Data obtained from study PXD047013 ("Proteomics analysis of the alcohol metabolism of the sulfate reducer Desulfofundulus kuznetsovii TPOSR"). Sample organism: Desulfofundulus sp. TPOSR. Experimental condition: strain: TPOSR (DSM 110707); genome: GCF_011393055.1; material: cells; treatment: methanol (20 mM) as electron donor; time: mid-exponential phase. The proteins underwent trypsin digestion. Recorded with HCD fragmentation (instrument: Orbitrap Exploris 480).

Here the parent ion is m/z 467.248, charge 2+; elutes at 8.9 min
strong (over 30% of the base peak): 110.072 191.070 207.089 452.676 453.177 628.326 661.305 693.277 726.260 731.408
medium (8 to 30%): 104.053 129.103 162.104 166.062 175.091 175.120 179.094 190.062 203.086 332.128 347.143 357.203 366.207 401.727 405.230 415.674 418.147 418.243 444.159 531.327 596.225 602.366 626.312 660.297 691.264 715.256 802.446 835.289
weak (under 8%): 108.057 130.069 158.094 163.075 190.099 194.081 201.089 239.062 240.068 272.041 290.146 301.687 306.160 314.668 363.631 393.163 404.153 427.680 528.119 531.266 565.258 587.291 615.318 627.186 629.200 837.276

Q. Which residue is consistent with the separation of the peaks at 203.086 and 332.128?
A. The gap equals 129.042 and corresponds to glutamate (E), which has a residue mass of 129.043.

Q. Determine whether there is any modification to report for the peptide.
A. Nope.

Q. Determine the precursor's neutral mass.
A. Evaluating 2 × (m/z − 1.00728) gives 932.481 Da.

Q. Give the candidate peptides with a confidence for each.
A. MAEALKDR, very strong, 99%

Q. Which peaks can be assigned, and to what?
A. 104.053 = M immonium; 158.094 = y1-NH3; 175.091 = a2; 175.120 = y1; 203.086 = b2; 290.146 = y2; 301.687 = y5 2+; 332.128 = b3; 357.203 = y6-H2O 2+; 366.207 = y6 2+; 401.727 = y7 2+; 418.243 = y3; 531.327 = y4; 602.366 = y5; 731.408 = y6; 802.446 = y7

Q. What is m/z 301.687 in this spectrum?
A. The signal at m/z 301.687 is annotated y5 2+: the last 5 residues (ALKDR), charge 2+.

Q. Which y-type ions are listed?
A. y1, y2, y3, y4, y5, y6 and y7.